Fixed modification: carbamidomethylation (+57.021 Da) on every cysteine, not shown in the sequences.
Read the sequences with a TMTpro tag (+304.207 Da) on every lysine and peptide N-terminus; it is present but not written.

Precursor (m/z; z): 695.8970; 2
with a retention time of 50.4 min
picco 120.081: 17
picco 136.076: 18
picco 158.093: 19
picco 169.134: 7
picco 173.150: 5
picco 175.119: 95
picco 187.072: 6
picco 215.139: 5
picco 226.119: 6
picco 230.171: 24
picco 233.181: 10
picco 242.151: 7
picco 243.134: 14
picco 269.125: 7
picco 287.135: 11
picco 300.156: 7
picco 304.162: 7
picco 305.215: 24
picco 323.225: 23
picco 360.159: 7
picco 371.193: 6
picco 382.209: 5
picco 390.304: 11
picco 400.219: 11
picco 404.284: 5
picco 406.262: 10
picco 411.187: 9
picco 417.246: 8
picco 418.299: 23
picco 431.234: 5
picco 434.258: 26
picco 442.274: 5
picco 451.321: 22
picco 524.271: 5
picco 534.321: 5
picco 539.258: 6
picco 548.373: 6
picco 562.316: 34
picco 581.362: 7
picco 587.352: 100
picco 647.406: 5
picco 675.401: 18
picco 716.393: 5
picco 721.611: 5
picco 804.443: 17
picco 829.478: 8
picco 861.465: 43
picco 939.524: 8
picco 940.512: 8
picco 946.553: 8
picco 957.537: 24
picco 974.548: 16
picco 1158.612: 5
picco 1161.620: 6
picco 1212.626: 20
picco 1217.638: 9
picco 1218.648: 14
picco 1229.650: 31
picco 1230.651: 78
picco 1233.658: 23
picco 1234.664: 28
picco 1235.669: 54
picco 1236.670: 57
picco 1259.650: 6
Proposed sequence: EQLEGLLER - 99%
Molecular formula: C54[13C]7H104N14[15N]2O20
Theoretical neutral mass: 1389.7788 Da
Matched intensity: 49%
Protein match: Pre-mRNA-splicing factor ATP-dependent RNA helicase DHX16 (Dhx16, A0A9K3Y7B8)
Assignments:
* 175.119 = y1
* 304.162 = y2
* 417.246 = y3
* 587.352 = y5
* 716.393 = y6
* 829.478 = y7
* 957.537 = y8
* 434.258 = b1
* 562.316 = b2
* 675.401 = b3
* 804.443 = b4
* 861.465 = b5
* 974.548 = b6
* 158.093 = y1-NH3
* 287.135 = y2-NH3
* 400.219 = y3-NH3
* 939.524 = y8-H2O
* 940.512 = y8-NH3
* 406.262 = a1
* 534.321 = a2
* 647.406 = a3
* 946.553 = a6
* 187.072 = int EG
* 215.139 = int LE-CO
* 242.151 = int QL
* 243.134 = int LE
* 300.156 = int LEG
* 371.193 = int QLE
* 305.215 = whole tag

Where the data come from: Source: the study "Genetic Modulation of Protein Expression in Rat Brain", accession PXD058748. The biological source of the sample is Rattus norvegicus. Sample conditions: material: whole brain. The protease used was trypsin. Setup: Orbitrap Fusion, HCD.